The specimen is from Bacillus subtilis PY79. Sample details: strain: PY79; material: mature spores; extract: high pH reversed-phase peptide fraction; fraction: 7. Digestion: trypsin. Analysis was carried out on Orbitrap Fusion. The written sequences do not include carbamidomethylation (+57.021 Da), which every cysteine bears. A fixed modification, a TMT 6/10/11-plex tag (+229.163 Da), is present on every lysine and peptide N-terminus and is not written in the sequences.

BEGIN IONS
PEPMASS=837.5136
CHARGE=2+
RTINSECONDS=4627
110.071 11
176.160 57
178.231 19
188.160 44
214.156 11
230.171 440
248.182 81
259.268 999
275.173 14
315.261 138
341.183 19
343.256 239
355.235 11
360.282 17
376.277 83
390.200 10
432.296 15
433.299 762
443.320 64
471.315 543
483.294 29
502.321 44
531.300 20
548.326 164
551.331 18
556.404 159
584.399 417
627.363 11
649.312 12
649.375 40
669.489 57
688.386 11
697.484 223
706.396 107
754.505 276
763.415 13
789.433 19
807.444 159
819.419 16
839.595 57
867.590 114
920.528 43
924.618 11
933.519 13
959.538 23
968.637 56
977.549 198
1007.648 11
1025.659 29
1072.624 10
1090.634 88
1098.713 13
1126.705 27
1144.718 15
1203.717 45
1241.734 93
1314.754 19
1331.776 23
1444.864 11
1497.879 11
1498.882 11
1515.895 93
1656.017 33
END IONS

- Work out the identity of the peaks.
  230.171: cleaved tag, 315.261: a1, 343.256: b1, 355.235: int QLI, 376.277: y1, 433.299: y2, 443.320: a2, 471.315: b2, 531.300: y3-NH3, 548.326: y3, 556.404: a3, 584.399: b3, 649.375: y4, 669.489: a4, 688.386: y5-H2O, 697.484: b4, 706.396: y5, 754.505: b5, 789.433: y6-H2O, 807.444: y6, 839.595: a6, 867.590: b6, 920.528: y7, 959.538: y8-H2O, 968.637: b7, 977.549: y8, 1007.648: b8-H2O, 1025.659: b8, 1072.624: y9-H2O, 1090.634: y9, 1098.713: a9, 1126.705: b9, 1203.717: y10, 1241.734: b10, 1314.754: y11-NH3, 1331.776: y11

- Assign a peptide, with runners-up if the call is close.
  LQLIGITGTN(+0.98)GK
Est. probability: 99%

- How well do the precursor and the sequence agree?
  By calculation the m/z is 837.5137, which means an error of -0.2 ppm.